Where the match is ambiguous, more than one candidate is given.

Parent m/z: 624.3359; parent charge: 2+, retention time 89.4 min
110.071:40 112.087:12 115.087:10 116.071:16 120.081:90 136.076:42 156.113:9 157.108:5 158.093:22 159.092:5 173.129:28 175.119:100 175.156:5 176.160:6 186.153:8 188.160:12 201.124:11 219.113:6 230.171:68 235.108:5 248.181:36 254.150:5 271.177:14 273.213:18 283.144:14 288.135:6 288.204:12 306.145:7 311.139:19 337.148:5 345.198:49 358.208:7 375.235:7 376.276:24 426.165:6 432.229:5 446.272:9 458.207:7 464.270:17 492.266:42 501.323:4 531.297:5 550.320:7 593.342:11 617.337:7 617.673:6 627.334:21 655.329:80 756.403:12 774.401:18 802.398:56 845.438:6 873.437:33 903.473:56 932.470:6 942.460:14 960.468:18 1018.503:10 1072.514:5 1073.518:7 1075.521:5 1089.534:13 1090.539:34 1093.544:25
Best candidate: [TMT6plex]-DFYFASIR
Reliability: 99%
Modified residues: a TMT 6/10/11-plex tag on the N-terminus
Molecular formula: C57[13C]4H87N12[15N]O15
Monoisotopic mass: 1246.6549 Da
Cleavages seen: 7 of 7
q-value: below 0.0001
Species: Homo sapiens
Measured neutral mass: 1246.657 Da
Order not shown by the fragments: none
Labelled peaks:
175.119  y1+ +R
288.204  y2+ +I
375.235  y3+ +S
446.272  y4+ +A
593.342  y5+ +F
756.403  y6+ +Y
903.473  y7+ +F
345.198  b1+ +[TMT6plex]-D
492.266  b2+ +F
655.329  b3+ +Y
802.398  b4+ +F
873.437  b5+ +A
960.468  b6+ +S
157.108  y1-H2O+
158.093  y1-NH3+
271.177  y2-NH3+
358.208  y3-NH3+
942.460  b6-H2O+
464.270  a2+
627.334  a3+
774.401  a4+
845.438  a5+
932.470  a6+
173.129  internal-SI-CO
201.124  internal-SI
219.113  internal-FA
283.144  internal-FY-CO
288.135  internal-FAS-H2O
306.145  internal-FAS
311.139  internal-FY
458.207  internal-FYF
112.087  imm R-NH3
120.081  imm F
136.076  imm Y
230.171  intact tag

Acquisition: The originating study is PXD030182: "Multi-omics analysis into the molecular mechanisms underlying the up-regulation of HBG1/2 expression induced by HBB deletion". The sample was prepared from Homo sapiens. Cleavage enzyme: trypsin. Fragmentation by HCD; spectra measured on LTQ Orbitrap.